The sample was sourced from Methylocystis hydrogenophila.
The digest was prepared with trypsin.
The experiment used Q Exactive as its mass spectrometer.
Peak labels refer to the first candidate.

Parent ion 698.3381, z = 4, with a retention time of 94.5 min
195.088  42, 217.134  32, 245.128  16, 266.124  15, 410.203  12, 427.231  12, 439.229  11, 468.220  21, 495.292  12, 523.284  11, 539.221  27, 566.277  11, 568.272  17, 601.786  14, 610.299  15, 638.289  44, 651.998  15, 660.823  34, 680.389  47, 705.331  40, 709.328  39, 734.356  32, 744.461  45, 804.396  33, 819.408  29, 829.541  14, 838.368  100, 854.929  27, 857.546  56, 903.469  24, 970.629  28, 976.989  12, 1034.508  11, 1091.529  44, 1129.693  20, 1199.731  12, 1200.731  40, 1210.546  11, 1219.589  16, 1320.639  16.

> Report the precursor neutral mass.
A neutral mass of 2789.323 Da follows from (m/z − 1.00728) × 4.

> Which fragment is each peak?
195.088 [int. GH], 217.134 [int. PF-CO], 245.128 [int. PF], 266.124 [int. GHA], 439.229 [y3], 468.220 [b10²⁺], 539.221 [b6], 568.272 [y4], 601.786 [y10-NH3²⁺], 610.299 [y10²⁺], 638.289 [b7], 660.823 [y11²⁺], 705.331 [y5], 709.328 [b8], 734.356 [y12²⁺], 804.396 [y6], 819.408 [y14²⁺], 838.368 [b9], 854.929 [y15²⁺], 903.469 [y7], 976.989 [y17²⁺], 1034.508 [y8], 1091.529 [y9], 1210.546 [b13], 1219.589 [y10], 1320.639 [y11]

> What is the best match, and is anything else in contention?
DSGHAAVAEPFAGLFTQGMVVHETYR
Confidence in the match: confident
Apparently also in the isolation window: LGANAILGVSLAVAK [z=2] - 427.231 [b5], 744.461 [y8], 857.546 [y9], 970.629 [y10]